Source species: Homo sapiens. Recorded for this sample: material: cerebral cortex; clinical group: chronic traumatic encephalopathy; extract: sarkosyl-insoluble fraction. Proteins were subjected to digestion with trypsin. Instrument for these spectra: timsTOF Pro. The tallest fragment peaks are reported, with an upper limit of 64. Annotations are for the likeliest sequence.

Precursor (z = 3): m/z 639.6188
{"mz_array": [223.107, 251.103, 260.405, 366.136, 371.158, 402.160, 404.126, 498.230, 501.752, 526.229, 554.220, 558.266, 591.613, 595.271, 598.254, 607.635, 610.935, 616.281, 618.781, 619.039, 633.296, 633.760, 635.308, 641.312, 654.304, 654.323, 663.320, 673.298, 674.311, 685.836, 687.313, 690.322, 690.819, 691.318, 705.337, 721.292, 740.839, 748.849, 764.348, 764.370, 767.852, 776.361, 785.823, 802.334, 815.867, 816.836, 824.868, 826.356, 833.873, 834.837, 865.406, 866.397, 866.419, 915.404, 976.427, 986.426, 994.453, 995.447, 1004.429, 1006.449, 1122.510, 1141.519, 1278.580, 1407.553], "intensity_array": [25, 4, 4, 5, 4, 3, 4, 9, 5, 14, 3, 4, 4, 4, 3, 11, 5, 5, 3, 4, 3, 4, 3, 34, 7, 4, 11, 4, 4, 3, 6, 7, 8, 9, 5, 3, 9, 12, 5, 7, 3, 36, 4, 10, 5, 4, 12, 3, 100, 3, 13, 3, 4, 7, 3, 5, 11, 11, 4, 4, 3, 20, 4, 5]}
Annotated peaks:
  833.873 y14++
  776.361 y13++
  223.107 a2+
  1141.519 y9+
  865.406 y7+
  824.868 y14-H2O++
  663.320 y5+
  994.453 y8+
  691.318 y11++ 13C2
  740.839 y12++
  690.819 y11++ 13C
  690.322 y11++
  915.404 y15++
  764.370 y6+
  366.136 b3+
  251.103 b2+
  1278.580 y10+
  404.126 internal C(+71.04)ND
  976.427 y8-H2O+
  767.852 y13-NH3++
Proposed peptide: SYDATTHFETTC(+71.04)NDIK
Probability correct: 0.99
Mods: propionamide on C12 | Elemental formula: C81H121N21O31S | Calculated mass: 1915.8258 Da | Error: +4.6 ppm | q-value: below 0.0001 | From protein: Rab GDP dissociation inhibitor alpha (GDI1, P31150) | Observed mass: 1915.835 Da | Cleavage: one end was not made by the enzyme | Order not fixed by the main ion series: C12-K16